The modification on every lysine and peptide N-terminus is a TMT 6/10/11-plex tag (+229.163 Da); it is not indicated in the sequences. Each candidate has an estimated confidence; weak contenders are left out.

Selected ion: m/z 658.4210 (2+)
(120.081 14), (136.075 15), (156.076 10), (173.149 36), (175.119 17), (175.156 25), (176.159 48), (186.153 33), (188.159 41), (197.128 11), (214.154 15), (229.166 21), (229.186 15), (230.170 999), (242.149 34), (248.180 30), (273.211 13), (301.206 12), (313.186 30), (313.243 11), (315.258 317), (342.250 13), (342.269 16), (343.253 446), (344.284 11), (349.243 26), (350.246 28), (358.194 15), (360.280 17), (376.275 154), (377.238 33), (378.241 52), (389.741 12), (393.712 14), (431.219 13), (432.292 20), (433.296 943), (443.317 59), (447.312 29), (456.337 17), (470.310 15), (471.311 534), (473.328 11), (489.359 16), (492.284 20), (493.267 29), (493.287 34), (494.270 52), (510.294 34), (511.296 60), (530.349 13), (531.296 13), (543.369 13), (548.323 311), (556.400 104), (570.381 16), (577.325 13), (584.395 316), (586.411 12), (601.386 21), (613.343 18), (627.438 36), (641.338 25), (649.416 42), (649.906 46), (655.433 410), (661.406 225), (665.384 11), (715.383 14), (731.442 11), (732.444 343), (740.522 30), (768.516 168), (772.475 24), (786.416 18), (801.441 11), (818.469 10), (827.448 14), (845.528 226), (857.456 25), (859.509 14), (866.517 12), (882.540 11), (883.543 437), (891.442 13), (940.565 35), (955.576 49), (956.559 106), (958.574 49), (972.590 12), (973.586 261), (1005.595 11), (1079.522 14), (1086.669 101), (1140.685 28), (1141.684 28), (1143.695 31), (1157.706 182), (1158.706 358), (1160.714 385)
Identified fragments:
mz,ion
214.154,internal QL-CO
230.170,whole tag
242.149,internal QL
313.186,internal QLA
315.258,a1
343.253,b1
376.275,y1
433.296,y2
443.317,a2
471.311,b2
531.296,y3-NH3
548.323,y3
556.400,a3
584.395,b3
627.438,a4
649.416,prec-H2O++
649.906,prec-NH3++
655.433,b4
661.406,y4
732.444,y5
740.522,a5
768.516,b5
845.528,y6
866.517,b6-NH3
883.543,b6
940.565,b7
955.576,y7-H2O
956.559,y7-NH3
973.586,y7
First choice: IQLAIDGK
Estimated confidence: 99%
Molecular formula: C54[13C]8H108N12[15N]2O16
Precursor mass error: -0.2 ppm
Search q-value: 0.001
Species: Drosophila melanogaster
Residues the ladder does not order: none

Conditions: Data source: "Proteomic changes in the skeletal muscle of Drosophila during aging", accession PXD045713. Derived from Drosophila melanogaster. The sample: run type: fraction series; strain: w1118; material: thorax (skeletal muscle), male; mixed conditions: age 1 week and 8 weeks; fraction: 3. Proteolysis: trypsin. Instrument and fragmentation method: Orbitrap Fusion, HCD.